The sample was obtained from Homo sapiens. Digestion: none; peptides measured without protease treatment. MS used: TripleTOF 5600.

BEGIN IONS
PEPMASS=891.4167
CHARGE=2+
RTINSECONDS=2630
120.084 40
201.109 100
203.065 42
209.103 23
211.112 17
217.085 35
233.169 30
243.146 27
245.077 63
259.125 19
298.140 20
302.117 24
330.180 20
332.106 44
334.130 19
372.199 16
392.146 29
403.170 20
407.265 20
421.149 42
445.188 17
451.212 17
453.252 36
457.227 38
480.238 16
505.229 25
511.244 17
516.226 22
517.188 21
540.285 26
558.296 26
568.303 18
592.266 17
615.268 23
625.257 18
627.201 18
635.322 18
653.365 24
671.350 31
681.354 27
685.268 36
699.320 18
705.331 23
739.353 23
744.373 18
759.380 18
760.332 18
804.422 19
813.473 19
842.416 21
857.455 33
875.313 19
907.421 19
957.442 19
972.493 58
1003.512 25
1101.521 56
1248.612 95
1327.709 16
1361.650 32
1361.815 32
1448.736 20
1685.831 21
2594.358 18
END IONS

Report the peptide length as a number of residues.
It has 15 residues.

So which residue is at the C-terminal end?
Alanine [A].

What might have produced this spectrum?
DLNKSIWDEFISDEA 99%

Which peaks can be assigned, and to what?
120.084 [immonium F]; 211.112 [b2-H2O]; 330.180 [internal-NKS]; 334.130 [y3]; 421.149 [y4]; 453.252 [b4-H2O]; 516.226 [y5-H2O]; 540.285 [b5-H2O]; 558.296 [b5]; 653.365 [b6-H2O]; 681.354 [b11 2+]; 857.455 [b7]; 972.493 [b8]; 1101.521 [b9]; 1248.612 [b10]; 1361.650 [b11]; 1448.736 [b12]

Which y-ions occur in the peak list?
y3 and y4.